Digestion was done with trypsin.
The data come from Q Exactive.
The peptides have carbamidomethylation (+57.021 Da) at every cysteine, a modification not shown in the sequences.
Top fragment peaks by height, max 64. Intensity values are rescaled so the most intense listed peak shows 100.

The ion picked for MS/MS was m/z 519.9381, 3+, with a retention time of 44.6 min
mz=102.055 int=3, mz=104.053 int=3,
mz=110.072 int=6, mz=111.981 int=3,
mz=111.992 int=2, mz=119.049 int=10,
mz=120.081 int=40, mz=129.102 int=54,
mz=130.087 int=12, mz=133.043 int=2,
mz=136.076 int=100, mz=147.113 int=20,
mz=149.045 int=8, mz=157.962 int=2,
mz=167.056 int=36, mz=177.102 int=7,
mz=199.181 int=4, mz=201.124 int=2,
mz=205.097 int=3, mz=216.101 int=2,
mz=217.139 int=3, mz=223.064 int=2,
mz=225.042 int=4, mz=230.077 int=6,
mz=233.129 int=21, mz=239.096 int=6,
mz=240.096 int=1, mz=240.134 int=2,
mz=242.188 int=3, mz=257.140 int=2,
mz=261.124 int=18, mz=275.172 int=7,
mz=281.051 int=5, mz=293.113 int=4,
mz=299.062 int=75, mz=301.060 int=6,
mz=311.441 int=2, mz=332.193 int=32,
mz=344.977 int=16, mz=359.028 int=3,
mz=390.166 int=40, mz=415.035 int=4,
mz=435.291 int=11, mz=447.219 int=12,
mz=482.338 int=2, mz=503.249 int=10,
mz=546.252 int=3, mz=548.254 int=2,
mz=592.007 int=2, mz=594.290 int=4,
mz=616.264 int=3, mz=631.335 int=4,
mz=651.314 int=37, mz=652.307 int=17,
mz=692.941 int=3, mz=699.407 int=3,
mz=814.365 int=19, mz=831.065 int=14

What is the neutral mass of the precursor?
1556.792 Da, which is the difference m/z − 1.00728 multiplied by 3.

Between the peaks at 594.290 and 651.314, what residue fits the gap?
The observed gap, 57.024, agrees with the residue mass of glycine (G), 57.021.

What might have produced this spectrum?
LKPYEIYGFDGGAK (99%)

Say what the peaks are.
147.113 (y1+), 275.172 (y3+), 332.193 (y4+), 447.219 (y5+), 594.290 (y6+), 651.314 (y7+), 814.365 (y8+), 242.188 (b2+), 631.335 (b5+), 129.102 (y1-H2O+), 130.087 (y1-NH3+), 201.124 (y2-NH3+), 177.102 (internal-GF-CO), 205.097 (internal-GF), 230.077 (internal-DGG), 233.129 (internal-PY-CO), 261.124 (internal-PY), 293.113 (internal-YE), 390.166 (internal-PYE), 503.249 (internal-PYEI), 102.055 (immonium E), 120.081 (immonium F), 136.076 (immonium Y)

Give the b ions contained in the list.
b2 and b5.